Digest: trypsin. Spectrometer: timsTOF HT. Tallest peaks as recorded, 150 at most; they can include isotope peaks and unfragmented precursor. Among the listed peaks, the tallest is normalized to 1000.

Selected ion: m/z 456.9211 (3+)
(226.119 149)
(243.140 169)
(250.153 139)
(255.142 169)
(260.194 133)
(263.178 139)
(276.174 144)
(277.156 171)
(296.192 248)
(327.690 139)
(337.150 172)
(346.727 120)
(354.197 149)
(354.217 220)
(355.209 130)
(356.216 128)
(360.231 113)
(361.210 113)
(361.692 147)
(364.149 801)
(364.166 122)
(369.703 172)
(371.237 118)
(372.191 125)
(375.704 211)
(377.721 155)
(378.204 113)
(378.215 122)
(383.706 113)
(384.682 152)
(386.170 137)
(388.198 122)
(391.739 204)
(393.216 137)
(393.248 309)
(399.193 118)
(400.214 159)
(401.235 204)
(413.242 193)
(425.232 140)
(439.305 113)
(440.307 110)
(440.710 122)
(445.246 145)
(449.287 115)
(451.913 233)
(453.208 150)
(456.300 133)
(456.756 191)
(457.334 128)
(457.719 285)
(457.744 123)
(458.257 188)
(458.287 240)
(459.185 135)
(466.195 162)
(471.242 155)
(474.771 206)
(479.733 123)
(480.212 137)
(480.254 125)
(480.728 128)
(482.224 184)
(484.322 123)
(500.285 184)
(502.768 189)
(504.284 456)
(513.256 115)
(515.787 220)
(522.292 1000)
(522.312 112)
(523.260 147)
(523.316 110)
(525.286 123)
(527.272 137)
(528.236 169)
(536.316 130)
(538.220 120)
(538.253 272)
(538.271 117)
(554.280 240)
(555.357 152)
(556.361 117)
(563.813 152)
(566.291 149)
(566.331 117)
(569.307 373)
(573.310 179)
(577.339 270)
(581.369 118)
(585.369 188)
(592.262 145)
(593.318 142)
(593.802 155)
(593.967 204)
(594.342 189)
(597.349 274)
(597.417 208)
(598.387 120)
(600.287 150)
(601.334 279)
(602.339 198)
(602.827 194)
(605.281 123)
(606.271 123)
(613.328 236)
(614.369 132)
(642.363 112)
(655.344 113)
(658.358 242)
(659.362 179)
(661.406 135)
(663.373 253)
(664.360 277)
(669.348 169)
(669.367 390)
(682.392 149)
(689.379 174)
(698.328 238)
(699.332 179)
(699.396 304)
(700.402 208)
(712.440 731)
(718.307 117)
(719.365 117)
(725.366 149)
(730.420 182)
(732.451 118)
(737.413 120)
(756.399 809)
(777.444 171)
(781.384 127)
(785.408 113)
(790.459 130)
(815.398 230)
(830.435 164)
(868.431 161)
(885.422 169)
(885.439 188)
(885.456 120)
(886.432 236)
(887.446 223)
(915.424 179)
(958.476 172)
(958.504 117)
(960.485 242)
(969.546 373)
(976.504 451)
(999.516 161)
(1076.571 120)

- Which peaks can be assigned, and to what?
  b2-NH3 at 226.12, y2-NH3 at 277.16, b3-NH3 at 354.22, internal-ESF at 364.15, y6-H2O^2 at 369.70, b3 at 371.24, y3 at 393.25, b8-NH3^2 at 480.25, b4 at 484.32, y4-H2O at 504.28, y4 at 522.29, internal-FEVF at 523.26, y9^2 at 563.81, b10-H2O^2 at 602.83, y5 at 669.37, b6-H2O at 682.39, y6 at 756.40, b7-NH3 at 830.44, y7 at 885.44, b8-H2O at 958.50, b8 at 976.50

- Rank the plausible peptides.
  KNKIESFEVFK
ID confidence: 0.99

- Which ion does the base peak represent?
  The ion observed at m/z 522.292 is y4. It represents the last 4 residues (EVFK), charge 1+.